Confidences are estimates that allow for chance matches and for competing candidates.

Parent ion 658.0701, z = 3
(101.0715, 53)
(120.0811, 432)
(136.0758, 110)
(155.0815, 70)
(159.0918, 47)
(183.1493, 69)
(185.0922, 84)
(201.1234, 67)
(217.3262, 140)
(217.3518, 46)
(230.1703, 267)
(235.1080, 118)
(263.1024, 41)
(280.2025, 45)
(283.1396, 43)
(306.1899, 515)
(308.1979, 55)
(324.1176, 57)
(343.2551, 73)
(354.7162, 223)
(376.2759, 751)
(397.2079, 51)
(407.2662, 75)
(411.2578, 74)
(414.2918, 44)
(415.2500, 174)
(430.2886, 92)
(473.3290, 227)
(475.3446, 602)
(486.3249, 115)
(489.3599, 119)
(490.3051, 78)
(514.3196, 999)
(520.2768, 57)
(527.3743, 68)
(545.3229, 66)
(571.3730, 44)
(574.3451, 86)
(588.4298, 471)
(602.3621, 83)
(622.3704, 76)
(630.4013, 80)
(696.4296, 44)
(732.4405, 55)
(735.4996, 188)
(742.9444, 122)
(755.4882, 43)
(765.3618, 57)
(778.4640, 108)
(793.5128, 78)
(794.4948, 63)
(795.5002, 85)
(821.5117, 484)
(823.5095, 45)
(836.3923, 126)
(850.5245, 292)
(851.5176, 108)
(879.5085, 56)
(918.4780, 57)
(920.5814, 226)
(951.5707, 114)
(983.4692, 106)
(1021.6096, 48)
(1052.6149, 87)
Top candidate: (tmt)-GQVPPLVTTN(deam)FLVK(tmt) - 99%
Molecular formula: C87[13C]8H156N18[15N]2O24
Calculated mass: 1971.1810 Da
Matched intensity: 60%
Bond coverage: 10 of 13
Protein: SEC24 homolog C, COPII coat complex component (Sec24c, A0A0G2K626)
Taxon: Rattus norvegicus
Measured neutral mass: 1971.188 Da
Ions assigned: 101.0715 is immonium Q, 120.0811 is immonium F, 201.1234 is int(VT), 230.1703 is intact tag, 235.1080 is int(N(deam)F-CO), 263.1024 is int(N(deam)F), 308.1979 is int(PPL), 376.2759 is y1, 407.2662 is int(VPPL), 411.2578 is int(PLVT), 415.2500 is b2, 475.3446 is y2, 486.3249 is a3, 514.3196 is b3, 588.4298 is y3, 735.4996 is y4, 793.5128 is a6, 821.5117 is b6, 850.5245 is y5, 920.5814 is b7, 951.5707 is y6, 1052.6149 is y7

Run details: The origin of the sample is Rattus norvegicus. Digestion of the proteins employed trypsin. Spectra were recorded on Q Exactive HF using HCD fragmentation.